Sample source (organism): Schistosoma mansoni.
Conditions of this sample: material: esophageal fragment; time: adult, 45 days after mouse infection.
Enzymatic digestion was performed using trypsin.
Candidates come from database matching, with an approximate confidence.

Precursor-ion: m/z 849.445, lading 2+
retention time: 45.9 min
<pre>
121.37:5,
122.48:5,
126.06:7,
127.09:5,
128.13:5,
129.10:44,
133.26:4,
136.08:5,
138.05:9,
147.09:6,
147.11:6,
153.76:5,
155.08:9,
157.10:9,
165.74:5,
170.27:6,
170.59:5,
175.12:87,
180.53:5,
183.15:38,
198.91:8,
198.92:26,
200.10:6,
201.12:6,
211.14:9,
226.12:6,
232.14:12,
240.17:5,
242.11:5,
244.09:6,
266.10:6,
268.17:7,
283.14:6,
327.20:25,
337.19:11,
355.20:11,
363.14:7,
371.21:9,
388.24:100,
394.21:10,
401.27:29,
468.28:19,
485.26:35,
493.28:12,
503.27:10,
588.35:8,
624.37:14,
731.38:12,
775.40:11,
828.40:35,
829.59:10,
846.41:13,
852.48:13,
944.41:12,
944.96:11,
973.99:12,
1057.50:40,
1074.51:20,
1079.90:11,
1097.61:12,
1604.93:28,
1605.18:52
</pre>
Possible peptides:
  GVSGPIILDDEVN[+0.9840]GRR (very likely)
Calculated mass: 1696.8744 Da
Matched intensity: 58%
Bond coverage: 7 of 15
Organism: Schistosoma mansoni
Precursor neutral mass: 1696.875 Da
Order taken from the database: G1-V2, S3-I7, L8-D9, E11-V12, G14-R15
Interpreted peaks: 127.09 [internal GP-28]; 129.10 [a2]; 155.08 [internal GP]; 157.10 [b2]; 175.12 [y1]; 183.15 [internal PI-28]; 211.14 [internal PI]; 226.12 [b3-18]; 242.11 [internal SGP]; 268.17 [internal GPI]; 283.14 [b4-18]; 355.20 [internal SGPI]; 371.21 [y3-17]; 388.24 [y3]; 485.26 [y4-18]; 493.28 [b6-18]; 503.27 [y4]; 624.37 [b7]; 731.38 [y6]; 828.40 [y7-18]; 846.41 [y7]; 852.48 [b9]; 944.41 [y8-17]; 1057.50 [y9-17]; 1074.51 [y9]